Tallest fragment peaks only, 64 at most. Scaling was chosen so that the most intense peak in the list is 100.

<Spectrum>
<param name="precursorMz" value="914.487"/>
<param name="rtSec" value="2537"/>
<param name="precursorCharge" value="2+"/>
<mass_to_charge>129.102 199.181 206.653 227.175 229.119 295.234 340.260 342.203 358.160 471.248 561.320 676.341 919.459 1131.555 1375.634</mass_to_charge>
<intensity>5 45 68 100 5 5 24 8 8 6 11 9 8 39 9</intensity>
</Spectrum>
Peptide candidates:
- LLILDEPDSGVDVDSLK (good)
Molecular formula: C80H134N18O30
Calculated monoisotopic mass: 1826.9513 Da
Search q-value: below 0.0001
Protein's organism: Pyrococcus furiosus
Precursor neutral mass: 1826.959 Da
Order not shown by the fragments: D5-E6, P7-D8, S9-V11, V13-K17
Ions assigned: y(1)-18 129.10, a(2) 199.18, b(2) 227.18, int. LD 229.12, b(3) 340.26, int. ILD 342.20, int. LDE 358.16, int. ILDE 471.25, y(5) 561.32, y(6) 676.34, y(9) 919.46, y(11) 1131.56, y(13) 1375.63

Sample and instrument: Organism(s): Pyrococcus furiosus. Proteins were cut into peptides with trypsin. The experiment used Q Exactive HF as its mass spectrometer.